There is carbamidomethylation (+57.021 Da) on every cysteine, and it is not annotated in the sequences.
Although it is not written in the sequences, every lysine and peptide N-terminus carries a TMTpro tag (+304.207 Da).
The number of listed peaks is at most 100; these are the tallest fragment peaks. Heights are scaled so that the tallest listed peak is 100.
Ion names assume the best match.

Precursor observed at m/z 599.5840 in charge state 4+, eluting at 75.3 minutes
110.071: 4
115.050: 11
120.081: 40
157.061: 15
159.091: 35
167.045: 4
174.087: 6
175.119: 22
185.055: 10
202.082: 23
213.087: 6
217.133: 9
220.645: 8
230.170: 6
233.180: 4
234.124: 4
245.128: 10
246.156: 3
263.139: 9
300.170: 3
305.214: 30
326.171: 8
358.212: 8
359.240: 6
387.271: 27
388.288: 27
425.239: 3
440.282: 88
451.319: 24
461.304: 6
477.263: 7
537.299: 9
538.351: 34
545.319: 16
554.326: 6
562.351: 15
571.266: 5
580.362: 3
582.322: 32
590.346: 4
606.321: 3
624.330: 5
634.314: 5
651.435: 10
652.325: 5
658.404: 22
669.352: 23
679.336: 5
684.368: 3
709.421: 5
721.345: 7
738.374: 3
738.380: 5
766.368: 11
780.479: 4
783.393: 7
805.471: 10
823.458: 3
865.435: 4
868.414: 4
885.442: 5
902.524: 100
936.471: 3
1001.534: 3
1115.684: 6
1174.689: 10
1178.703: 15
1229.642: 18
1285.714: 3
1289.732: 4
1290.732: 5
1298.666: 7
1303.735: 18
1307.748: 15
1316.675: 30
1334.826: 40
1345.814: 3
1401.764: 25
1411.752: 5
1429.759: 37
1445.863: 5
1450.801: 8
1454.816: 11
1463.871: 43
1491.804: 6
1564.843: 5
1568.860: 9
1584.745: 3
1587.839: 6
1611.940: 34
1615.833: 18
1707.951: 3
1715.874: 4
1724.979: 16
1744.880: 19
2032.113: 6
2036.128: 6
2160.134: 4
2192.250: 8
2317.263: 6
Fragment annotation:
m/z 451.319: y1
m/z 538.351: y2
m/z 651.435: y3
m/z 780.479: y4
m/z 477.263: b2
m/z 1001.534: b7
m/z 1229.642: b9
m/z 1316.675: b10
m/z 1429.759: b11
m/z 1615.833: b12
m/z 1744.880: b13
m/z 606.321: b9-H2O^2
m/z 1298.666: b10-H2O
m/z 1411.752: b11-H2O
m/z 1401.764: a11
m/z 1587.839: a12
m/z 159.091: W immonium
m/z 305.214: cleaved tag
Match: GDARPAEIDSLWEISK
P(correct): 0.99
Theoretical neutral mass: 2394.3040 Da
Mass error: +1.2 ppm
Matched intensity: 24%
Bond coverage: 9 of 15
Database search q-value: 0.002
Protein's organism: Rattus norvegicus
Observed mass: 2394.307 Da
Order taken from the database: G1-D2, A3-E7, I8-D9

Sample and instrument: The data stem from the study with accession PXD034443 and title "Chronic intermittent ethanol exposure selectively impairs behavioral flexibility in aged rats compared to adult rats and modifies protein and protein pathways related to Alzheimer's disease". Sample from Rattus norvegicus. The sample was digested using trypsin. The measurements were made on Q Exactive HF.